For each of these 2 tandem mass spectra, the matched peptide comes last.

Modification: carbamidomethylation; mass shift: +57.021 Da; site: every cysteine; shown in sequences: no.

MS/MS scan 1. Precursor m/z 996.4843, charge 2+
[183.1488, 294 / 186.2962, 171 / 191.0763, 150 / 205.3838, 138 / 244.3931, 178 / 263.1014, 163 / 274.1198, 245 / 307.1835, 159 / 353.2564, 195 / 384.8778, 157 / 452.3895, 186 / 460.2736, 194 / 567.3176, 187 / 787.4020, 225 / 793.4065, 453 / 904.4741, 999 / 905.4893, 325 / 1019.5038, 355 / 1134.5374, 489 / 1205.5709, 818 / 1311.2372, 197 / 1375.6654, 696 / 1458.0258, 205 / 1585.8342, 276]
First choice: GSFDPLGLADDPEAFAELK (confidence 0.90)
Formula: C90H134N20O31
Intensity explained: 68%
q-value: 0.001
Matched peaks:
263.1014: internal FD
274.1198: b3-H2O
460.2736: y4
567.3176: internal PLGLAD
787.4020: b8
793.4065: y15++
904.4741: y8
1019.5038: y9
1134.5374: y10
1205.5709: y11
1375.6654: y13
1585.8342: y15

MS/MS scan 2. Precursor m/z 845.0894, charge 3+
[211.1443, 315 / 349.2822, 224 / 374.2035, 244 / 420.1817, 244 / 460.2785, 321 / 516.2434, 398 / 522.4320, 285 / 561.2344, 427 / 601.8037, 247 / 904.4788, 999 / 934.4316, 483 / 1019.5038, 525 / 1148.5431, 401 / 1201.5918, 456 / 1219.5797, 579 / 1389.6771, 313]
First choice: PLYPGGSFDPLGLAEDPEAFAELK (confidence 0.90)
Formula: C118H173N25O37
Intensity explained: 85%
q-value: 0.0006
Matched peaks:
211.1443: b2
374.2035: b3
460.2785: y4
516.2434: internal PEAFA
561.2344: internal PGGSFD
904.4788: y8
934.4316: b9
1019.5038: y9
1148.5431: y10
1201.5918: b12
1219.5797: y11
1389.6771: y13

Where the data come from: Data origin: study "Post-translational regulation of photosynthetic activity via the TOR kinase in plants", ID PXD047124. Organism(s): Nicotiana benthamiana. The study asks how TOR kinase regulates the chloroplast ppGpp synthase RSH3. Proteomic runs in Nicotiana benthamiana leaves test proximity labelling of proteins by TurboID-LST8 against a TurboID-YFP control (with or without co-expressed RSH3-GFP, 30 min or 2 h biotin). They also map phosphosites on immunoprecipitated RSH3 N-terminal region-GFP after TOR inhibition with AZD-8055 or a mock control. The sample was digested using trypsin. Instrument used: Q Exactive. Fragmentation used: HCD.